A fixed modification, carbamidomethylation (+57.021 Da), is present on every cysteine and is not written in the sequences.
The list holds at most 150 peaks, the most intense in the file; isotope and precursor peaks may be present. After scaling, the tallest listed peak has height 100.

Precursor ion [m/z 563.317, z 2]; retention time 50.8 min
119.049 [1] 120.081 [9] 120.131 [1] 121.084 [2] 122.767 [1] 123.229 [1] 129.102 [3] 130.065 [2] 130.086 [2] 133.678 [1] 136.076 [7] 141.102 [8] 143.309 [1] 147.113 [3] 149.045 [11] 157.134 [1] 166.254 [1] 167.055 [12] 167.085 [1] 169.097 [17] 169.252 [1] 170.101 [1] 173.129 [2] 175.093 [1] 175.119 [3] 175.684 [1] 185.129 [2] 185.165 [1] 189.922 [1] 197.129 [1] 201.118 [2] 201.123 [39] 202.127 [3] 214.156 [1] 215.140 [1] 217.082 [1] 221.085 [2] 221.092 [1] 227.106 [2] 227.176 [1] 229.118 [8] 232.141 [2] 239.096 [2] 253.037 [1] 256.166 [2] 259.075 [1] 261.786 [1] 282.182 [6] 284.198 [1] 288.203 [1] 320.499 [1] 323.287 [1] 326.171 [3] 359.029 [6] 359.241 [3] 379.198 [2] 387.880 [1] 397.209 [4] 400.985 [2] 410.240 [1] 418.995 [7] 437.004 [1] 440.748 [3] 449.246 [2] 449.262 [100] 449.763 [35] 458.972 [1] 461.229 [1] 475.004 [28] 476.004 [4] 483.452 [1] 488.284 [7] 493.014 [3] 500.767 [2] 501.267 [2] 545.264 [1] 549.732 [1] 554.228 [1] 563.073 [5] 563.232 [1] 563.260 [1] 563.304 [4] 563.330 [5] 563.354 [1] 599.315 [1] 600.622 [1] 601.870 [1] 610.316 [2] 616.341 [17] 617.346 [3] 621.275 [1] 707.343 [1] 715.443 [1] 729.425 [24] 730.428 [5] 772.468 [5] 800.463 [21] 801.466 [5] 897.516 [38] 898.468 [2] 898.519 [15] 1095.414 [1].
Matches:
1) DLPALQEALR, 99%
Modified residues: none
Molecular formula: C49H84N14O16
Monoisotopic mass: 1124.6190 Da
Explained intensity: 67%
Bond coverage: 8 of 9
Source protein: V-type proton ATPase 116 kDa subunit a 3 (TCIRG1, Q13488)
Protein positions: 328-337
Organism: Homo sapiens
Observed mass: 1124.619 Da
Order not shown by the fragments: D1-L2
Interpreted peaks:
ion	m/z
y1	175.119
y2	288.203
y3	359.241
y4	488.284
y5	616.341
y6	729.425
y7	800.463
y8	897.516
y8++	449.262
b2	229.118
b3	326.171
b4	397.209
y5-NH3	599.315
y8-NH3++	440.748
b4-H2O	379.198
a2	201.123
PA-CO internal	141.102
AL-CO internal	157.134
PA internal	169.097
AL internal	185.129
LPA internal	282.182
PALQ internal	410.240
PALQEA internal	610.316
PA internal iso1	170.101
a2 iso1	202.127
y8++ iso1	449.763
y5 iso1	617.346
y6 iso1	730.428
y7 iso1	801.466
y8 iso1	898.519

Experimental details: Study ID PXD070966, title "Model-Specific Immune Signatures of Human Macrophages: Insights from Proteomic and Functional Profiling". The sample analysed here came from Homo sapiens. Recorded for this sample: material: PBMC-derived macrophages; treatment: untreated; time: 48 h; medium: RPMI-1640 with 5% human serum and M-CSF. The sample was digested using trypsin. For these measurements the instrument was Orbitrap Exploris 480 and fragmentation was done by HCD.